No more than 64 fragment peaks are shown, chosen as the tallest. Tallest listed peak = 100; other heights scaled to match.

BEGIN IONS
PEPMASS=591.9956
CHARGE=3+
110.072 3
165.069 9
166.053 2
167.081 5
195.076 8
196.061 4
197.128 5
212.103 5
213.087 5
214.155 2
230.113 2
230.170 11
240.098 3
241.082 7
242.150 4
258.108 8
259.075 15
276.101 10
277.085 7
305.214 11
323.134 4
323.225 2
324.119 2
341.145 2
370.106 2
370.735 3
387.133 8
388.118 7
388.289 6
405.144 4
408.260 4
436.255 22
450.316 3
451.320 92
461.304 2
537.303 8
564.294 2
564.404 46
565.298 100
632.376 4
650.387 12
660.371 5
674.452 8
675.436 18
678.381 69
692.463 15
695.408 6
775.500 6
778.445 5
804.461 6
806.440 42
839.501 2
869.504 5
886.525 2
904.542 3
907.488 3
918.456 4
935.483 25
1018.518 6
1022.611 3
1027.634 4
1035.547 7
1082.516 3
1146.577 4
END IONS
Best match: [+304.2071]-MEIQEM[+15.9949]QLK[+304.2071], probability 0.50 or [+304.2071]-MELQEM[+15.9949]QLK[+304.2071], probability 0.45
Measured neutral mass: 1772.965 Da
Assigned peaks (first sequence): {"b2": 565.298, "y1": 451.320, "b3": 678.381, "y2": 564.404, "b4": 806.440, "b5": 935.483, "b1": 436.255, "y3-17": 675.436, "int(EM[+15.9949]-18)": 259.075, "y3": 692.463, "a3": 650.387, "tag ion": 305.214, "int(M[+15.9949]Q)": 276.101, "int(QE)": 258.108, "int(QEM[+15.9949]-18)": 387.133, "y3-18": 674.452, "a2": 537.303, "int(EM[+15.9949])": 277.085, "b6-64": 1018.518, "y4-64": 775.500, "a4": 778.445, "b3-18": 660.371, "a1": 408.260, "int(QEM[+15.9949])": 405.144, "b5-17": 918.456, "b7-64": 1146.577, "int(IQ)": 242.150, "a5": 907.488, "y5-64": 904.542, "b6": 1082.516, "int(QE-18)": 240.098, "y4": 839.501, "int(IQ-28)": 214.155, "int(QE-28)": 230.113}

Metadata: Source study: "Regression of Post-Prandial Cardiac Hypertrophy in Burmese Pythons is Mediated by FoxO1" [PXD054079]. Material from Python bivittatus was analysed. Protease used: trypsin. Spectra from Q Exactive HF-X. Fragment m/z values are singly charged equivalents where a charge could be assigned, and as recorded otherwise.